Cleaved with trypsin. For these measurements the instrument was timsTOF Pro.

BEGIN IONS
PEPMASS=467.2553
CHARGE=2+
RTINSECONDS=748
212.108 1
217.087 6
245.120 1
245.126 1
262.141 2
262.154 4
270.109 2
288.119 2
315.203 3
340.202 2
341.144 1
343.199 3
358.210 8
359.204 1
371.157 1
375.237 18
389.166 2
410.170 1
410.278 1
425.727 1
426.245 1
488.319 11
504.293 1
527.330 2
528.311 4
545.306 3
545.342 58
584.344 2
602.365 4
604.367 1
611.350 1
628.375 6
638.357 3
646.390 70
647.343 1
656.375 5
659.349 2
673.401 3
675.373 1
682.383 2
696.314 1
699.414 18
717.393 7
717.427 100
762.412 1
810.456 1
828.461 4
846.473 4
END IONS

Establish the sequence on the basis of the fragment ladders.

Taking the precursor at m/z 467.2553 with its charge of 2+, we get a neutral mass of 932.496 Da.

Reading from the C-terminal end, the y series starts at water plus a proton (19.018):
y2 262.154: +243.136 = a gap that could be D + K, or R + S
y3 375.237: +113.083 = L/I
y4 488.319: +113.082 = L/I
y5 545.342: +57.023 = G
y6 646.390: +101.048 = T
y7 717.427: +71.037 = A
y8 846.473: +129.046 = E
MH+ exceeds the last y ion by 87.03, corresponding to S

b ladder (N-terminus first), start = proton (1.007):
b ion 288.119: +287.112 = a gap that could be T + W
b ion 389.166: +101.047 = T

Reading, N- to C-terminus: SEATGLL(243.136 Da) (unresolved stretches are given as masses). Leu and Ile weigh the same, so both are written L.

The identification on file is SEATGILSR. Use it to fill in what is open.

Gap 243.136 -> SR (243.133)
Peptide mass: 932.493 Da (calculated).

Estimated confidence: 99%
Assignments:
262.15 → y2
375.24 → y3
488.32 → y4
545.34 → y5
646.39 → y6
717.43 → y7
846.47 → y8
288.12 → b3
389.17 → b4
245.13 → y2-NH3
358.21 → y3-NH3
527.33 → y5-H2O
528.31 → y5-NH3
628.38 → y6-H2O
699.41 → y7-H2O
828.46 → y8-H2O
270.11 → b3-H2O
371.16 → b4-H2O
343.20 → internal ATGI